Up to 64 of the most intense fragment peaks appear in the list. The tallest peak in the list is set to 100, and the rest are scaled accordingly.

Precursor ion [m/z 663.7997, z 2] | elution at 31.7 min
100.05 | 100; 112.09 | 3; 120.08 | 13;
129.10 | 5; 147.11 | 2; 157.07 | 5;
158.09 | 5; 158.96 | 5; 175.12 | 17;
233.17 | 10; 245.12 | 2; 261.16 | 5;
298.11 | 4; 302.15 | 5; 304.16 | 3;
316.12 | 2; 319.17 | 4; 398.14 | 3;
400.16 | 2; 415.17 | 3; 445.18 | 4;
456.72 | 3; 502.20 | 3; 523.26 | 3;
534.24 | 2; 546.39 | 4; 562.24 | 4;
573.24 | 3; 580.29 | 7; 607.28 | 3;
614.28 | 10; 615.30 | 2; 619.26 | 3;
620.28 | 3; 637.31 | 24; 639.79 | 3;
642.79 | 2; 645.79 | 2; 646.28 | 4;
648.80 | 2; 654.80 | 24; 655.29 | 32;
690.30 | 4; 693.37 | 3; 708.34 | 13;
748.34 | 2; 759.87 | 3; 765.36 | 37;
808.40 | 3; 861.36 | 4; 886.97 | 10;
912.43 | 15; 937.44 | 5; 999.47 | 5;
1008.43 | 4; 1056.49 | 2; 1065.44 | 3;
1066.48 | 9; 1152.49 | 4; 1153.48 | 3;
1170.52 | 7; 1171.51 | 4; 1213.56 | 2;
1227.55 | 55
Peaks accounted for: no ion series assigned
Candidate sequences: no confident match

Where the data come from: The sample was taken from Homo sapiens. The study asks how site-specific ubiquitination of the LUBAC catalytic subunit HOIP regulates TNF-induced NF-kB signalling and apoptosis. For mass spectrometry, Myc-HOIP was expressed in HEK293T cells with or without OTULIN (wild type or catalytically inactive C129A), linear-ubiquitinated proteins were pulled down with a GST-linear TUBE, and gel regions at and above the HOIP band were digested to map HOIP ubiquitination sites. Proteins were subjected to digestion with trypsin. Mass spectrometer Q Exactive, fragmentation HCD.